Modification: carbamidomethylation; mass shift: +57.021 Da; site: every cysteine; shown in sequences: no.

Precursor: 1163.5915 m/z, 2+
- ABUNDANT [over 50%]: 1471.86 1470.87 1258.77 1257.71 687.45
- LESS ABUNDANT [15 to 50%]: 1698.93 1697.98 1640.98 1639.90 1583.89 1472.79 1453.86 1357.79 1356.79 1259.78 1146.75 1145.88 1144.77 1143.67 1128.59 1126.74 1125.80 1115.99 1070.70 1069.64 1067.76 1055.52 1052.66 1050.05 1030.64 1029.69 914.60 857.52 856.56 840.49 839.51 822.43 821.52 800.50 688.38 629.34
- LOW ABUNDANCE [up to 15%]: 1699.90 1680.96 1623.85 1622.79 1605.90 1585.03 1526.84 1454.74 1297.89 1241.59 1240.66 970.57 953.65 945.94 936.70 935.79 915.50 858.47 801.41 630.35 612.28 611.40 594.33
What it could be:
1. SLNSNININVNNN(+0.98)NIGQQQVK, tentative
2. SLNSNININVNNNN(+0.98)IGQQQVK, tentative
The doubt is over which residue is modified.
Peak annotations for the first candidate:
ion	m/z
b6-H2O	611.40
b6	629.34
y6	687.45
y6 isotope	688.38
y7	800.50
y7 isotope	801.41
b8-NH3	839.51
b8-NH3 isotope	840.49
b8	856.56
b8 isotope	857.52
y8	914.60
y8 isotope	915.50
b9	970.57
y9	1029.69
y9 isotope	1030.64
b10-NH3	1052.66
b10	1069.64
b10 isotope	1070.70
y10	1143.67
y10 isotope	1144.77
y11-NH3	1240.66
y11-NH3 isotope	1241.59
y11	1257.71
y11 isotope	1258.77
y12	1356.79
y12 isotope	1357.79
y13	1470.87
y13 isotope	1471.86
b14	1526.84
y14	1583.89
y14 isotope	1585.03
b15-NH3	1622.79
b15-NH3 isotope	1623.85
b15	1639.90
b15 isotope	1640.98
y15-NH3	1680.96
y15	1697.98
y15 isotope	1698.93

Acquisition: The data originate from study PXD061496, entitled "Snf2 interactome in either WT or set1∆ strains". Sample from Saccharomyces cerevisiae. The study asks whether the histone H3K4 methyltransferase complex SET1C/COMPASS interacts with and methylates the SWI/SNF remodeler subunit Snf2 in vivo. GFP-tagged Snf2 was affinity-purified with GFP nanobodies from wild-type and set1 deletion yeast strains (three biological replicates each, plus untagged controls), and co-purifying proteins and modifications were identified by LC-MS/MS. The protein sample was treated with trypsin for digestion. What were the spectra measured on? Orbitrap Fusion. Low-resolution MS/MS; allow 0.5 m/z on fragment masses.